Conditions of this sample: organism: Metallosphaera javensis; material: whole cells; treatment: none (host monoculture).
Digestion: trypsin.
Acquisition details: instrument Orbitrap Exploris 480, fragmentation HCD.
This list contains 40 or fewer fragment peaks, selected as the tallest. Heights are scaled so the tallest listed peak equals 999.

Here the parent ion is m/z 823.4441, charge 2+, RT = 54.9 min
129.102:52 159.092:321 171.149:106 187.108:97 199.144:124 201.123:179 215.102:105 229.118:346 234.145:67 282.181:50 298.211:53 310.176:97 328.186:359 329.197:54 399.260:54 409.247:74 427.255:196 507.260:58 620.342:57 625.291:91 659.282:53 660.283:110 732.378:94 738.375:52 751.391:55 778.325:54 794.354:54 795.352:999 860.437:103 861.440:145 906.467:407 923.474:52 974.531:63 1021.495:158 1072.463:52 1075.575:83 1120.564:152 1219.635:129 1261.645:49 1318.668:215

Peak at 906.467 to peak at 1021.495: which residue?
The step is 115.028; aspartate (D) has residue mass 115.027 and matches it.

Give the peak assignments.
625.291 = y5, 738.375 = y6, 906.467 = y8, 1021.495 = y9, 1120.564 = y10, 1219.635 = y11, 229.118 = b2, 328.186 = b3, 427.255 = b4, 129.102 = y1-H2O, 310.176 = b3-H2O, 409.247 = b4-H2O, 201.123 = a2, 399.260 = a4, 282.181 = internal PAL, 298.211 = internal VVV

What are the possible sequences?
EVVVVVDPALSNYNK
Match probability: 99%

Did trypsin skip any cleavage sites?
No, none.

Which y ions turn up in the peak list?
y5, y6, y8, y9, y10 and y11.

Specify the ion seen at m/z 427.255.
The peak at m/z 427.255 comes from b4, that is, the first 4 residues (EVVV), charge 1+.

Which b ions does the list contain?
b2, b3 and b4.